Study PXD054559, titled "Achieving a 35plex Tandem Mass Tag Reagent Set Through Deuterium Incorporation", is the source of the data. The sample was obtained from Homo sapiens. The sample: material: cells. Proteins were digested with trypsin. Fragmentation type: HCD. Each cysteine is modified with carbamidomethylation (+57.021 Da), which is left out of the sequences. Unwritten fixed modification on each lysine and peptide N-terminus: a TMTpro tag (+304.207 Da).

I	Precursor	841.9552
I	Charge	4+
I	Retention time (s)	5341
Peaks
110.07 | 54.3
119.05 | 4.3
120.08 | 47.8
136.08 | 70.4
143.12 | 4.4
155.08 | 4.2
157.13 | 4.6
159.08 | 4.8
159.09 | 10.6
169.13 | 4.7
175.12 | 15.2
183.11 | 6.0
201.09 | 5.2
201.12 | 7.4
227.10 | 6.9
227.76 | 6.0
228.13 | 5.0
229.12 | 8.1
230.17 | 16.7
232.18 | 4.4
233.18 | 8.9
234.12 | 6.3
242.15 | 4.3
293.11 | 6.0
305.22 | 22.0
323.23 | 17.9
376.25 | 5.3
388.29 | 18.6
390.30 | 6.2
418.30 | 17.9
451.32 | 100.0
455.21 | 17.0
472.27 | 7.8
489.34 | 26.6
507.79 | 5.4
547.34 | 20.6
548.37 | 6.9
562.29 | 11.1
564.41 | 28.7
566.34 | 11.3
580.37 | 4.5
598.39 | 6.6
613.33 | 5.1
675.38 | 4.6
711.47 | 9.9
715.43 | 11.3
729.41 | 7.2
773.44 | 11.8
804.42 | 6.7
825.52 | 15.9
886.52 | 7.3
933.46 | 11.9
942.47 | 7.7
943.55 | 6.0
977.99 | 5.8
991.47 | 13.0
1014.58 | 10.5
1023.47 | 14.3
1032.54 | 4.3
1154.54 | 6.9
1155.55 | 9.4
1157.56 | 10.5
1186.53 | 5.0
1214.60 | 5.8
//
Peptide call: IEPELDGSAQVTSHDASTNGLINFIK (strong)
Mods: only the fixed ones
Theoretical neutral mass: 3363.7807 Da
Error: +3.3 ppm
Matched intensity: 51%
Backbone bonds with an ion: 11 of 25
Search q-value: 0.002
Observed mass: 3363.792 Da
Peak identities:
- 110.07: imm(H)
- 120.08: imm(F)
- 159.08: int SA
- 183.11: int VT-H2O
- 201.12: int VT
- 227.10: int EP
- 228.13: int QV
- 229.12: int LD
- 305.22: intact tag
- 390.30: a1+
- 418.30: b1+
- 451.32: y1+
- 455.21: int PELD
- 547.34: b2+
- 564.41: y2+
- 711.47: y3+
- 773.44: b4+
- 825.52: y4+
- 886.52: b5+
- 933.46: b15-H2O++
- 942.47: b15++
- 977.99: b16++
- 1157.56: b20++